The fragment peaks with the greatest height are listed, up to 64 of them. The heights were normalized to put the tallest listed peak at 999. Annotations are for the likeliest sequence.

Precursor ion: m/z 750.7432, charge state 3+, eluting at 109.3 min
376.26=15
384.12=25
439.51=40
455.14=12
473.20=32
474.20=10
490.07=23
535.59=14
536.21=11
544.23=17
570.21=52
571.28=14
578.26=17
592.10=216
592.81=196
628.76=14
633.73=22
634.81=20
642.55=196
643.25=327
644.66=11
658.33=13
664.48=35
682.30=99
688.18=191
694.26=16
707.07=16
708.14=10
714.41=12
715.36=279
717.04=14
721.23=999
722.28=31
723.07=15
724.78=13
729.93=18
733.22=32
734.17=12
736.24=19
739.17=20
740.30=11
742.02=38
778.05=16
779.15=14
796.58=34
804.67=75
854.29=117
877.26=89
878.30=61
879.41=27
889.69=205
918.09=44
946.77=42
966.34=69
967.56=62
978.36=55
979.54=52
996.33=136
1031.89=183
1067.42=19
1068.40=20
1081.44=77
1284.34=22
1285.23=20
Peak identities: y6 at 473.20 | y8 at 643.25 | y11 at 966.34 | b2 at 384.12 | b3 at 570.21 | b8²⁺ at 592.10 | b9 at 1284.34 | b12²⁺ at 804.67 | b13²⁺ at 854.29 | b14²⁺ at 889.69 | b15²⁺ at 918.09 | b17²⁺ at 996.33 | b18²⁺ at 1031.89 | b19³⁺ at 721.23 | b10-H2O²⁺ at 682.30 | y6+i at 474.20 | b3+i at 571.28 | b9+i at 1285.23
Candidates, best first:
1. [TMT6plex]-GPWPC[Carbamidomethyl]ENLTPLLVAGGVAVA - good
Formula: C100[13C]4H165N24[15N]O28S
Monoisotopic mass: 2249.2081 Da
Precursor mass error: -0.2 ppm
Intensity explained: 57%
Observed mass: 2249.208 Da
Cleavage: one end was not made by the enzyme
Order taken from the database: G1-P2, P4-L8, P10-L12, G16-V17

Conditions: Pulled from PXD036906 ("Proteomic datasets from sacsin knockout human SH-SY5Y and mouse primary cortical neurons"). The sample was prepared from Mus musculus. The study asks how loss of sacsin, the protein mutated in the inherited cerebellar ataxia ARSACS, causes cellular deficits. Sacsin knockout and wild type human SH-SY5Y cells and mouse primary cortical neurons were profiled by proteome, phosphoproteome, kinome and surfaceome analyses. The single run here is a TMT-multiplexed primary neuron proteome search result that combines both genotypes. Digestion of the proteins employed trypsin. Frag. method: CID. Low-resolution MS/MS; allow 0.5 m/z on fragment masses.